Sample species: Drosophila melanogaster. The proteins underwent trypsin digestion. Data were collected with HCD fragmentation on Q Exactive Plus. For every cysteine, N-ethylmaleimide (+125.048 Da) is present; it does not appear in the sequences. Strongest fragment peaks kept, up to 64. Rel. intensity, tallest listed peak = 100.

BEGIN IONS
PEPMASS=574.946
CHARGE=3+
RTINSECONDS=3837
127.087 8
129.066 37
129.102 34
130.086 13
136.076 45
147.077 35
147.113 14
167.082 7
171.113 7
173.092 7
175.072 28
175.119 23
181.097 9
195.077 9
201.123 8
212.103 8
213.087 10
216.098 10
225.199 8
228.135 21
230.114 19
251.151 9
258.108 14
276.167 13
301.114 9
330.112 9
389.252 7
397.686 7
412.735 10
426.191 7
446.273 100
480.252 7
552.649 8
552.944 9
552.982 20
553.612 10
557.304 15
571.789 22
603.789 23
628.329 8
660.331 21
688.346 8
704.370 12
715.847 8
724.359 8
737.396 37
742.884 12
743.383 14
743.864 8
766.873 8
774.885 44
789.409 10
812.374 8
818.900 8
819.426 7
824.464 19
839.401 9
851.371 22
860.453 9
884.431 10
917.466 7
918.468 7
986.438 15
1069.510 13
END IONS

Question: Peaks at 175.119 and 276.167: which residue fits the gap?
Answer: The match is threonine (T): gap 101.048, residue mass 101.048.

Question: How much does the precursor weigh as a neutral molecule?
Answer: By the relation M = (m/z − 1.00728) × 3, M is 1721.816 Da.

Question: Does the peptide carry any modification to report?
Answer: Yes, it bears oxidation on M9.

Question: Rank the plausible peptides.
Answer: SSTQLHNAM(ox)YQGITR
Match probability: 0.99

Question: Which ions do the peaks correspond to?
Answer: imm. Y at 136.076, a2 at 147.077, internal-GI at 171.113, b2 at 175.072, y1 at 175.119, internal-TQ-H2O at 212.103, internal-TQ at 230.114, internal-LH at 251.151, b3-H2O at 258.108, y2 at 276.167, y3 at 389.252, y4 at 446.273, p-CH4SO+++ at 553.612, y5-NH3 at 557.304, y10-CH4SO++ at 571.789, y10++ at 603.789, y11-CH4SO++ at 628.329, y11++ at 660.331, y12-NH3++ at 715.847, y12++ at 724.359, y6 at 737.396, y13-CH4SO++ at 742.884, y13-CH4SO++ isotope at 743.383, y13++ at 774.885, b8 at 839.401, y7 at 884.431, b9 at 986.438, y9 at 1069.510